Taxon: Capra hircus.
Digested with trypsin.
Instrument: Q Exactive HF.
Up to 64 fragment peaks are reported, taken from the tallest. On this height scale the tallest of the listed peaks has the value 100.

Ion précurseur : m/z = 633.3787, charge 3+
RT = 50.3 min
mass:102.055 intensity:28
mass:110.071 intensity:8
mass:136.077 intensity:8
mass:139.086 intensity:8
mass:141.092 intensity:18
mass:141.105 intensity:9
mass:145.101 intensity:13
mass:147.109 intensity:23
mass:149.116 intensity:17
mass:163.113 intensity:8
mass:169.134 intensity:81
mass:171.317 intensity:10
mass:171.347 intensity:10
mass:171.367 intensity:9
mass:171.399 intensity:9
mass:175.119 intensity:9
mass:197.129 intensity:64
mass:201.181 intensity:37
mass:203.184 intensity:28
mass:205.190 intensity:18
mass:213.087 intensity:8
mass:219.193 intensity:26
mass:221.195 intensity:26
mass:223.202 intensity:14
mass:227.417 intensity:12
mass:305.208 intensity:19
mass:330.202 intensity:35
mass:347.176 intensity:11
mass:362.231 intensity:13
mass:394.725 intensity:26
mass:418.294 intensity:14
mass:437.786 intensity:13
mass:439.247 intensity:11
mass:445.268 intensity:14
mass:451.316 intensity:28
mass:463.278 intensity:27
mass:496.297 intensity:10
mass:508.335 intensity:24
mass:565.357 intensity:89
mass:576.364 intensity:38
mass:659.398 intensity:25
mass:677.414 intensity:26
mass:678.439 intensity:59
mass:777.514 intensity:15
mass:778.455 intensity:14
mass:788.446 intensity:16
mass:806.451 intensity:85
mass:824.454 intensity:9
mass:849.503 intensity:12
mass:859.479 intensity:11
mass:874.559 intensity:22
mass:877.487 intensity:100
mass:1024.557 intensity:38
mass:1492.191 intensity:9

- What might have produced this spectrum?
  (+304.21)-GTLTEAFPVLGGK(+304.21), probability 99%

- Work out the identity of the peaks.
  451.316  y1
508.335  y2
565.357  y3
678.439  y4
777.514  y5
874.559  y6
437.786  y6++
362.231  b1
463.278  b2
576.364  b3
677.414  b4
806.451  b5
877.487  b6
1024.557  b7
445.268  b2-H2O
659.398  b4-H2O
788.446  b5-H2O
859.479  b6-H2O
778.455  a5
169.134  internal PV-CO
197.129  internal PV
102.055  imm. E
305.208  cleaved tag

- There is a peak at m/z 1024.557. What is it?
  Ion: b7. m/z: 1024.557. Corresponds to the first 7 residues (GTLTEAF), charge 1+.

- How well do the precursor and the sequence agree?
  The theoretical value, m/z 633.3784, yields a relative error of +0.4 ppm.

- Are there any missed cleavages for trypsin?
  Zero missed sites.

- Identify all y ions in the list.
  y1, y2, y3, y4, y5 and y6.